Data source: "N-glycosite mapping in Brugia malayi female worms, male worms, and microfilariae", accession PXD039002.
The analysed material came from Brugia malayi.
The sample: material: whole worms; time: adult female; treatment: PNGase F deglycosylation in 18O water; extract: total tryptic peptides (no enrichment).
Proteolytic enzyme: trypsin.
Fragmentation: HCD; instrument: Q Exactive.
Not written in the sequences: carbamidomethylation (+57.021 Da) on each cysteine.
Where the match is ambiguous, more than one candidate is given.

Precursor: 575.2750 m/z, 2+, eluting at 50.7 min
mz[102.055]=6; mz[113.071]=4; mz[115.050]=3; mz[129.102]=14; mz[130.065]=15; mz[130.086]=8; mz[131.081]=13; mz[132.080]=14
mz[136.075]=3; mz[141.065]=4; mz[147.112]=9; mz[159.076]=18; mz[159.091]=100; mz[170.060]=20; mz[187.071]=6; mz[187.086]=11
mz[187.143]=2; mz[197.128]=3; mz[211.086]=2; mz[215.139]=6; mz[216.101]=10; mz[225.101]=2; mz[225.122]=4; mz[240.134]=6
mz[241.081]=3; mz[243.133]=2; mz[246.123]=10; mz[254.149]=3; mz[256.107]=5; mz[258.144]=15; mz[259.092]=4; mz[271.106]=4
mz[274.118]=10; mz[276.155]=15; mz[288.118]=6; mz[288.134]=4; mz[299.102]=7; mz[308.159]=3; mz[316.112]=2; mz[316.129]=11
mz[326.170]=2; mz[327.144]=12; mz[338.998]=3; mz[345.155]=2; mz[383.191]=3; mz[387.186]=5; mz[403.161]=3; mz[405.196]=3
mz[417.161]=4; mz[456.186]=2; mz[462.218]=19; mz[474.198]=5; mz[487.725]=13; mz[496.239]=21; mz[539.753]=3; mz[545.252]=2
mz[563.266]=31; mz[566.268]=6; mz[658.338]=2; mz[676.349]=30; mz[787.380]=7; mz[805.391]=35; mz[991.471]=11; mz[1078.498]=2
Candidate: ASWELTGEEK
Chance of being right: 0.99
Modified residues: none
Molecular formula: C50H76N12O19
Precursor error: +0.4 ppm
Share of listed intensity explained: 81%
Backbone bonds with an ion: 9 of 9
Precursor neutral mass: 1148.535 Da
Stretches of unproven order: none
Assigned peaks: 147.112 is y1 +K, 276.155 is y2 +E, 405.196 is y3 +E, 462.218 is y4 +G, 563.266 is y5 +T, 676.349 is y6 +L, 805.391 is y7 +E, 991.471 is y8 +W, 496.239 is y8 2+, 1078.498 is y9 +S, 539.753 is y9 2+, 159.076 is b2 +AS, 345.155 is b3 +W, 474.198 is b4 +E, 129.102 is y1-H2O, 130.086 is y1-NH3, 258.144 is y2-H2O, 387.186 is y3-H2O, 545.252 is y5-H2O, 658.338 is y6-H2O, 787.380 is y7-H2O, 487.725 is y8-NH3 2+, 141.065 is b2-H2O, 327.144 is b3-H2O, 456.186 is b4-H2O, 131.081 is a2, 566.268 is p-H2O 2+, 187.071 is internal-GE, 187.143 is internal-LT-CO, 197.128 is internal-LT-H2O, 215.139 is internal-LT, 225.122 is internal-EL-H2O, 241.081 is internal-EE-H2O, 243.133 is internal-EL, 246.123 is internal-SW-CO, 256.107 is internal-SW-H2O, 259.092 is internal-EE, 274.118 is internal-SW, 288.118 is internal-TGE, 288.134 is internal-WE-CO, 316.112 is internal-GEE, 316.129 is internal-WE, 403.161 is internal-SWE, 417.161 is internal-TGEE, 102.055 is imm(E), 159.091 is imm(W)